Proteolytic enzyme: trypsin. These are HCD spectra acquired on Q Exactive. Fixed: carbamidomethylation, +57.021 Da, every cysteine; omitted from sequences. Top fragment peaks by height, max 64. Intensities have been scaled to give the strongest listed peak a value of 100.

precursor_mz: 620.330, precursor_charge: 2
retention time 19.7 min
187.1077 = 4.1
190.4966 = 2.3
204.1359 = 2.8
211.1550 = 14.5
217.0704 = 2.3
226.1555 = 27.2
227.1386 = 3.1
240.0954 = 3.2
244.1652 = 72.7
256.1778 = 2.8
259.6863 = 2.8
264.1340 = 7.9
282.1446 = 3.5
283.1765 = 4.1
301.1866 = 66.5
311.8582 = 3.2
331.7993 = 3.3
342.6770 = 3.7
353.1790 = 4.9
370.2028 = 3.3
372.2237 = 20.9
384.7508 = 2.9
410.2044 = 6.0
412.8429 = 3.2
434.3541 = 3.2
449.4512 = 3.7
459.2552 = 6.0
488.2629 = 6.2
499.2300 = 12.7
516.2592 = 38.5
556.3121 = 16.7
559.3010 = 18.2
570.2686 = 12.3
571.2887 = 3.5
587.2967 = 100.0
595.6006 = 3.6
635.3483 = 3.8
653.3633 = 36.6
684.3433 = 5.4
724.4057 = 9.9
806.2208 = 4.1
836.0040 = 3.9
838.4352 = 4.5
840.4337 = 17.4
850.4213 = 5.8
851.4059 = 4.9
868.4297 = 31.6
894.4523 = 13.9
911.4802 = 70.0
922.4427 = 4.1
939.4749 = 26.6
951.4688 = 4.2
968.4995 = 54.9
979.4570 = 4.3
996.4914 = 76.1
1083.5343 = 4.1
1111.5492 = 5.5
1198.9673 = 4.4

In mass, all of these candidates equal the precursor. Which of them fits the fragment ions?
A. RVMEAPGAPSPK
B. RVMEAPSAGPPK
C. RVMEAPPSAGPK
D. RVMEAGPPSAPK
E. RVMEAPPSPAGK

C
How many b and y ions match? 11 for A, 11 for B, 16 for C, 9 for D and 13 for E.

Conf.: confident, 99%
Peak assignments:
226.16  y2-18
227.14  y2-17
244.17  y2
256.18  b2
264.13  internal PPS-18
282.14  internal PPS
283.18  y3-18
301.19  y3
342.68  b6^2
353.18  internal APPS
372.22  y4
410.20  internal PPSAG
459.26  y5
488.26  a4
499.23  b4-17
516.26  b4
556.31  y6
559.30  a5
570.27  b5-17
587.30  b5
635.35  y7-18
653.36  y7
684.34  b6
724.41  y8
840.43  a8
850.42  b8-18
851.41  b8-17
868.43  b8
911.48  a9
922.44  b9-17
939.47  b9
968.50  a10
979.46  b10-17
996.49  b10
1083.53  y11